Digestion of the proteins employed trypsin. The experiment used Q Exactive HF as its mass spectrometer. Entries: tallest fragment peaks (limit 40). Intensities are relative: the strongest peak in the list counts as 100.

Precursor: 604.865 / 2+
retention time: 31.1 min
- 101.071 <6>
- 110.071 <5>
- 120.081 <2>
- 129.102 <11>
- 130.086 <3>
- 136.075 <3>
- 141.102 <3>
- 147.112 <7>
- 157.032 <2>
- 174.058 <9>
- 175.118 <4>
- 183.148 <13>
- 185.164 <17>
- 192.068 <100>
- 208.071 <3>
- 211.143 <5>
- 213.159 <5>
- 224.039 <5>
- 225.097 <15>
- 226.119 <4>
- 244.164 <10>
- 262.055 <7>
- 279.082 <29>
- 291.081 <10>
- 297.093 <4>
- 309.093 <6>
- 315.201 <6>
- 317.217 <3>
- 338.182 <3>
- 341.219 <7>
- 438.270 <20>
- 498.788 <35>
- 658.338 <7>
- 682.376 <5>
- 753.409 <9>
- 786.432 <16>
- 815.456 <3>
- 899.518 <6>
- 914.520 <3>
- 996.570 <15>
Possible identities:
- LVPLKDLDAPK, probability 99%
Elemental formula: C56H97N13O16
Intensity explained: 34%
Bond coverage: 7 of 10
Order not fixed by the main ion series: L1-V2, D6-D8
Matched peaks:
y1+	147.112
y2+	244.164
y3+	315.201
y6+	658.338
y7+	786.432
y8+	899.518
y9+	996.570
y9++	498.788
b2+	213.159
y1-H2O+	129.102
y1-NH3+	130.086
a2+	185.164
int(PLKDLD)	682.376